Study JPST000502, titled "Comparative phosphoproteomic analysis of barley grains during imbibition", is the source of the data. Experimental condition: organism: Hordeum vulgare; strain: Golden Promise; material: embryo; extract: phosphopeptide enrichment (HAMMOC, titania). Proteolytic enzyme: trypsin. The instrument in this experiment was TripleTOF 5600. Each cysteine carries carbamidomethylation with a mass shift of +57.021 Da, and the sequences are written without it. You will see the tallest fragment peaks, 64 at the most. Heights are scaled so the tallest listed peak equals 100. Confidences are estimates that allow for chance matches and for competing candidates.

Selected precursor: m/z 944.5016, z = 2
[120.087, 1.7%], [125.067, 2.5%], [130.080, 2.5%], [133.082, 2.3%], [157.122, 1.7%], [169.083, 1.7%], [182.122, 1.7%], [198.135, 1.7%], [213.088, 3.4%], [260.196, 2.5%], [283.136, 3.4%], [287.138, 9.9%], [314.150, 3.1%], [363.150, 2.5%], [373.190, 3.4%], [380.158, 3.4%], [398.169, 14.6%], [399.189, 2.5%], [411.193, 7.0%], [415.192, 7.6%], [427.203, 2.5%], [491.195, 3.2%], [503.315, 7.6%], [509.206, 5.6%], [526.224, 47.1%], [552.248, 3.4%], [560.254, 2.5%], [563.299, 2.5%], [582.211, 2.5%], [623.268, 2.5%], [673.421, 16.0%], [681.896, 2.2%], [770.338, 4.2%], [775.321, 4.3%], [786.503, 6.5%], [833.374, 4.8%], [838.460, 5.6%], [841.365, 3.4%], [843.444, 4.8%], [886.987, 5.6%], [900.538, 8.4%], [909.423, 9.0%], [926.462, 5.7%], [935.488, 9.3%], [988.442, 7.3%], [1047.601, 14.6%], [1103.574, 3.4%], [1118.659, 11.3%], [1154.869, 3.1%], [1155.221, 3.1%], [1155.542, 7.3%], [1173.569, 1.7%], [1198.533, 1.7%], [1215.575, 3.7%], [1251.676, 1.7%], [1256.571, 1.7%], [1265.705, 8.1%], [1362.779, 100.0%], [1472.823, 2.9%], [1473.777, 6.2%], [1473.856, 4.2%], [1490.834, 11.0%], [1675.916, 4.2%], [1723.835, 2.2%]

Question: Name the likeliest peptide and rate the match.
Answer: DPGQQPFAFNIGLGSVIK - almost certain, 99%

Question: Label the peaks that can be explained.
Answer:
| m/z | ion |
|---|---|
| 1362.779 | y13 |
| 526.224 | b5 |
| 673.421 | y7 |
| 398.169 | b4 |
| 1047.601 | y10 |
| 1118.659 | y11 |
| 1490.834 | y14 |
| 935.488 | p-18(2+) |
| 900.538 | y9 |
| 1265.705 | y12 |
| 503.315 | y5 |
| 988.442 | b9 |
| 786.503 | y8 |
| 509.206 | b5-17 |
| 838.460 | y16(2+) |
| 886.987 | y17(2+) |
| 770.338 | b7 |
| 1675.916 | y16 |
| 1215.575 | b11 |
| 213.088 | b2 |
| 380.158 | b4-18 |
| 1472.823 | y14-18 |
| 260.196 | y2 |
| 623.268 | b6 |
| 681.896 | y13(2+) |
| 1198.533 | b11-17 |

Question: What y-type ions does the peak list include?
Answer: y2, y5, y7, y8, y9, y10, y11, y12, y13, y14, y16 and y17.